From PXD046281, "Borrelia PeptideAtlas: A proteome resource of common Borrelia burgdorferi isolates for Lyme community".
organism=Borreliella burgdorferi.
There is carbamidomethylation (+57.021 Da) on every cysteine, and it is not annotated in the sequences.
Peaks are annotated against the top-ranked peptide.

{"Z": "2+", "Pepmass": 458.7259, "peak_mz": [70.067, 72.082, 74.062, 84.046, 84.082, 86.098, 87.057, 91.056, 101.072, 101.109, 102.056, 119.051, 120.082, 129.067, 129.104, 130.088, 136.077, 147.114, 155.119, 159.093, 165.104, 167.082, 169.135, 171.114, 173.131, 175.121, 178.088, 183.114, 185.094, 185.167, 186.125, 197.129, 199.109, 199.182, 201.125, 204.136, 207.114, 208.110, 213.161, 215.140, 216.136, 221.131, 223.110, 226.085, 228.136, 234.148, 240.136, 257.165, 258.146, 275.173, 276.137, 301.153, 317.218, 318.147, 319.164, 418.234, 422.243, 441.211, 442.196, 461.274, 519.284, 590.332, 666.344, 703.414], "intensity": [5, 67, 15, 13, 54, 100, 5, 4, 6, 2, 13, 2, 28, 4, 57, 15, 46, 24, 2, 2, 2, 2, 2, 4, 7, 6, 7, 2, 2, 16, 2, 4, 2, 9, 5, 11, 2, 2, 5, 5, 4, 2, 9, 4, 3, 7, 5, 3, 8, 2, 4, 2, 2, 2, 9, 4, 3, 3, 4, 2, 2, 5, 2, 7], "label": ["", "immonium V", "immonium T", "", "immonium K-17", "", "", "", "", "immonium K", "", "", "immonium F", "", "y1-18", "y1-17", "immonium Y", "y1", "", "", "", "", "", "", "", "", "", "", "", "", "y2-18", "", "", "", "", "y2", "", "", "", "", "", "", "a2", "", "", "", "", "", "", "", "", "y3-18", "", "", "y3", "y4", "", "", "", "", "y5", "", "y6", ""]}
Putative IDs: {"YSFTVN[Deamidated]GK": 0.99}
Mods: deamidation on N6 | Formula: C42H61N9O14 | Monoisotopic mass: 915.4338 Da | Share of listed intensity explained: 53% | Precursor neutral mass: 915.437 Da